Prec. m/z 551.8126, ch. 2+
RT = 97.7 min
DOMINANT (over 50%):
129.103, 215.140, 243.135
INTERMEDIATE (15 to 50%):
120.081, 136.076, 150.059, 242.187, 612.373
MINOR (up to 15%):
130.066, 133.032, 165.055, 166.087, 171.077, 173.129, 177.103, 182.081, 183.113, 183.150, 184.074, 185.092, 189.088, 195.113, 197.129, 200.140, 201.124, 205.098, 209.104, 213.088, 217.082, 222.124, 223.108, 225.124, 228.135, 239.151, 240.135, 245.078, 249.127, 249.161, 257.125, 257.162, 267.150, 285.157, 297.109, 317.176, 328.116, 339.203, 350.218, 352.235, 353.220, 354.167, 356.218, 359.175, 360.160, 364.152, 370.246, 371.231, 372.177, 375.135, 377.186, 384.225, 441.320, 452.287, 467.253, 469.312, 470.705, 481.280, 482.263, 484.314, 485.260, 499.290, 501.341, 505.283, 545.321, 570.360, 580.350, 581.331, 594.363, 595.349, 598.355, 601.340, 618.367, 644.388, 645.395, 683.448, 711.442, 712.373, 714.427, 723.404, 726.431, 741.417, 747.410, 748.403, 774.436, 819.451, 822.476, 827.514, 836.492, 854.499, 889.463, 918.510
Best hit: LEIELKQVM (confident, 99%)
Elemental formula: C49H87N11O15S
Theoretical neutral mass: 1101.6104 Da
Taxon: Homo sapiens
Measured neutral mass: 1101.611 Da
Residues the ladder does not order: L1-E2
Peaks accounted for: 150.059 is y1, 215.140 is a2, 225.124 is b2-H2O, 243.135 is b2, 249.127 is y2, 353.220 is int ELK-H2O, 354.167 is int EIE-H2O, 356.218 is b3, 359.175 is y3-H2O, 360.160 is y3-NH3, 370.246 is int LKQ, 371.231 is int ELK, 372.177 is int EIE, 377.186 is y3, 467.253 is b4-H2O, 469.312 is int LKQV, 484.314 is int IELK, 485.260 is b4, 499.290 is int ELKQ, 505.283 is y4, 598.355 is b5, 601.340 is y5-NH3, 618.367 is y5, 747.410 is y6, 836.492 is b7-H2O, 854.499 is b7

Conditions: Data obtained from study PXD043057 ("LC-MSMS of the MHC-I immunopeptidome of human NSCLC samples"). Sample species: Homo sapiens. Experimental condition: material: lung tumor tissue; clinical group: non-small cell lung carcinoma; extract: MHC class I immunoprecipitation (W6/32), eluted peptides. No enzymatic digestion preceded the measurement of these peptides. The spectra were recorded on orbitrap.